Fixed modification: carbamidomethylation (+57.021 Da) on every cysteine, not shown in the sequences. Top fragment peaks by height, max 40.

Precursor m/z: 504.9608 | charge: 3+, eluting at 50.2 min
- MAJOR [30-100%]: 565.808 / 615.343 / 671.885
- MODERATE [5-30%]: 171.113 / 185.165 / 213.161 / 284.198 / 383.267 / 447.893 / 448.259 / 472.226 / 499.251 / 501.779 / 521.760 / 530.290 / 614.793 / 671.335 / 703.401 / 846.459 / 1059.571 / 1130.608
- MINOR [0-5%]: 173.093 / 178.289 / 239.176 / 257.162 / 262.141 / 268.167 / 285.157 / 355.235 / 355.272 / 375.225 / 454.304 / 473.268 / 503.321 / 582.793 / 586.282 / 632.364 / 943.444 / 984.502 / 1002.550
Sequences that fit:
  AVLVAGGVE[Methyl]AEKLDK - strong
Modified residues: methylation on E9 | Elemental formula: C67H117N17O22 | Share of listed intensity explained: 80% | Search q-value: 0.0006 | Protein: DNA-directed RNA polymerase subunit beta (rpoB, P0A8V4) | Residues: 977-991 | Measured neutral mass: 1511.861 Da | Order taken from the database: A1-V2, D14-K15
Peak identities:
ion	m/z
y13^2+	671.885
y11^2+	565.808
y12^2+	615.343
b2	171.113
y10^2+	530.290
b3	284.198
internal VL-28	185.165
y11	1130.608
y7	846.459
y13^3+	448.259
internal VL	213.161
y10	1059.571
y6	703.401
b4	383.267
y9^2+	501.779
y5	632.364
y9	1002.550
y4	503.321
y2	262.141
a4	355.272
internal VAGG	285.157
b5	454.304
y8^2+	473.268
y3	375.225

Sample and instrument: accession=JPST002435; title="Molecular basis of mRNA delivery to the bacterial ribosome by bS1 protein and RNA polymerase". Sample origin: Escherichia coli. The study examines how the 30S ribosomal subunit is recruited to mRNAs by ribosomal protein bS1 and RNA polymerase, combining cryo-EM, single-molecule fluorescence and whole-cell cross-linking mass spectrometry. These runs are peptide size-exclusion fractions of one cross-linked E. coli sample enriched by RNA polymerase (RpoB) pull-down, each injected once or twice. Sample conditions: fraction: peptide SEC fraction 10. The sample was digested using trypsin. Spectra were acquired by HCD fragmentation; the instrument was Orbitrap Fusion Lumos.